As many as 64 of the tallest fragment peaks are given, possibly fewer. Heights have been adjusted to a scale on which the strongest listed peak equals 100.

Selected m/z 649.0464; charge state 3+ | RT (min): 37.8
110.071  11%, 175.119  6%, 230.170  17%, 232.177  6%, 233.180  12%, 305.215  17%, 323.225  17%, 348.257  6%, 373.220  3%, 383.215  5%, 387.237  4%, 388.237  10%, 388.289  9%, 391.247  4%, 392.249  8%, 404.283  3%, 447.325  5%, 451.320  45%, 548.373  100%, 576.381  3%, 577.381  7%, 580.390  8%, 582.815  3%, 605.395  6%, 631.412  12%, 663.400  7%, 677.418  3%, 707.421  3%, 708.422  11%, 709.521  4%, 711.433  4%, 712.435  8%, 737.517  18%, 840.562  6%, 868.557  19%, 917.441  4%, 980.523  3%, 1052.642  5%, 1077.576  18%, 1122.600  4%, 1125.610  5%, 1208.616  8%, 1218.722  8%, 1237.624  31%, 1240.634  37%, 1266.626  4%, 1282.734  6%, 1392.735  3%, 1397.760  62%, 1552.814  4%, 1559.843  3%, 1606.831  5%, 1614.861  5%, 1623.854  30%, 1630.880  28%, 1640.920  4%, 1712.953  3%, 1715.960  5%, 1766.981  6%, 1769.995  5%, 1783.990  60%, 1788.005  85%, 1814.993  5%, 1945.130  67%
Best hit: [TMTpro]-K[TMTpro]MPSTEDPK[TMTpro] (prob. 99%)
Modifications: a TMTpro tag on the N-terminus, a TMTpro tag on K1 and a TMTpro tag on K9 | Explained intensity: 42% | Bonds covered: 7 of 8 | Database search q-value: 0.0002
Peak assignments:
- 548.373: y2
- 1945.130: prec
- 1397.760: b7
- 451.320: y1
- 868.557: b2
- 737.517: b1
- 1077.576: y7
- 305.215: tag ion
- 1208.616: y8
- 663.400: y3
- 1282.734: b6
- 840.562: a2
- 1052.642: b4
- 709.521: a1
- 980.523: y6

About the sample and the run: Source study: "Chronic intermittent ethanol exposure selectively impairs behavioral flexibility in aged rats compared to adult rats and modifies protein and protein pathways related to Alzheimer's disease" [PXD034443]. Taxonomy: Rattus norvegicus. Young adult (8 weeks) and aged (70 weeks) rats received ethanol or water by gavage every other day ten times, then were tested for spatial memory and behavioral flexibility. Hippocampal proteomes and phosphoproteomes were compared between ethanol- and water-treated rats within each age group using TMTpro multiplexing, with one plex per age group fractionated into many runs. Sample details: material: hippocampus; time: aged (70 weeks old at start); tmt mix: ethanol gavage and water gavage rats; fraction: 8. Proteolysis was carried out with trypsin. For these measurements the instrument was Q Exactive HF.